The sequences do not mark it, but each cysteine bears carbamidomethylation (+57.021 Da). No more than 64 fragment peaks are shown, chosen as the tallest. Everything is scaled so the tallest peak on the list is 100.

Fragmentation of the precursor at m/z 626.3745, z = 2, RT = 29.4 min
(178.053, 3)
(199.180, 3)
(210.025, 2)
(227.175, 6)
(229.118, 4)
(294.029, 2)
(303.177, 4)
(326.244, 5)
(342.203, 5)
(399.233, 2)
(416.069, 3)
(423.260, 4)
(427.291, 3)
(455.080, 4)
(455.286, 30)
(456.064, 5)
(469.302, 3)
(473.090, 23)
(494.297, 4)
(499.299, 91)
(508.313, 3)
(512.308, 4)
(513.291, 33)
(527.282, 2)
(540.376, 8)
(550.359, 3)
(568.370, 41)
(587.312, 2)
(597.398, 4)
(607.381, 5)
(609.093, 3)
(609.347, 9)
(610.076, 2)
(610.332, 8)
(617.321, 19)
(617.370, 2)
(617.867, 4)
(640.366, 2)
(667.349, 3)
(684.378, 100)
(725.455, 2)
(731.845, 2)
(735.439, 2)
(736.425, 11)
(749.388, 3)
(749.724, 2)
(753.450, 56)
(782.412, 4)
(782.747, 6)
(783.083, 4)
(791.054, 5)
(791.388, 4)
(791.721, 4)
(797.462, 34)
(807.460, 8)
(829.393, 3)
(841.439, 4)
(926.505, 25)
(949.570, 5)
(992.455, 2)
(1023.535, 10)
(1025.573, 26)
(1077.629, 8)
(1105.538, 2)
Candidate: IIVEIGQPVQR
How sure: near certain, 99%
Elemental formula: C56H98N16O16
Calculated monoisotopic mass: 1250.7347 Da
Mass error: -0.2 ppm
Intensity explained: 76%
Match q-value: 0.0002
Precursor neutral mass: 1250.734 Da
Stretches of unproven order: G6-Q7, P8-V9
Peak identities:
mz,ion
303.177,y2
499.299,y4
684.378,y6
797.462,y7
399.233,y7^2+
926.505,y8
1025.573,y9
513.291,y9^2+
227.175,b2
326.244,b3
455.286,b4
568.370,b5
753.450,b7
949.570,b9
1077.629,b10
610.332,y5-17
667.349,y6-17
550.359,b5-18
607.381,b6-18
735.439,b7-18
736.425,b7-17
199.180,a2
427.291,a4
540.376,a5
725.455,a7
617.370,p-18^2+
617.867,p-17^2+
229.118,VE internal
342.203,IVE internal

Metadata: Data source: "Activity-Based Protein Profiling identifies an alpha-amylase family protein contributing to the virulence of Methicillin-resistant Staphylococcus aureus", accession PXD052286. Species: Staphylococcus aureus. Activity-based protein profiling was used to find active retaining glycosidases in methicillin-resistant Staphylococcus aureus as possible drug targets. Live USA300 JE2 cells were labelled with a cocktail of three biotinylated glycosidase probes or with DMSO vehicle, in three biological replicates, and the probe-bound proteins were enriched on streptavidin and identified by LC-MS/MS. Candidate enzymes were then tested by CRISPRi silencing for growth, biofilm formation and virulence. enzyme=trypsin. Spectra were recorded on LTQ Orbitrap using CID fragmentation.